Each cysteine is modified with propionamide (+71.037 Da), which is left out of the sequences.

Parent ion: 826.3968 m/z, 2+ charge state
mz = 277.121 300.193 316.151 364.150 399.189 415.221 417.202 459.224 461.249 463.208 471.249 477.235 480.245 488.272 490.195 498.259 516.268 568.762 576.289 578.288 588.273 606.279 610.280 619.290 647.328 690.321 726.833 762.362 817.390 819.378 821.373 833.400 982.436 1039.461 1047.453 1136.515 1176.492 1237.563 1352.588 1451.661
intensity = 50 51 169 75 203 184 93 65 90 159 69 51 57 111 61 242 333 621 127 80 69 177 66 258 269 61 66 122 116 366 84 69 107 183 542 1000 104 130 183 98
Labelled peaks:
y3 +NCR 463.208
y4 +I 576.289
y5 +A 647.328
y6 +D 762.362
y7 +G 819.378
y8 +Y 982.436
y9 +G 1039.461
y10 +P 1136.515
y10^2+ 568.762
y11 +T 1237.563
y11^2+ 619.290
y12 +D 1352.588
y13 +V 1451.661
b3 +TVV 300.193
b4 +D 415.221
b5 +T 516.268
b8 +PGY 833.400
y11-H2O^2+ 610.280
b5-H2O 498.259
a5 488.272
prec-H2O^2+ 817.390
int VDT 316.151
int PGYGD 490.195
Best match: TVVDTPGYGDAINCR (0.99)
Modifications: only the fixed ones | Error: +7.2 ppm | Explained intensity: 72% | Bond coverage: 11 of 14 | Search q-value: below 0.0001 | Species: Homo sapiens | Observed mass: 1650.779 Da

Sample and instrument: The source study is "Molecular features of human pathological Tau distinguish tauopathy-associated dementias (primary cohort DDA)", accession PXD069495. Taxon: Homo sapiens. Sample details: material: cerebral cortex; clinical group: Alzheimer disease; extract: sarkosyl-insoluble fraction. Protease used: trypsin. The experiment used timsTOF Pro as its mass spectrometer.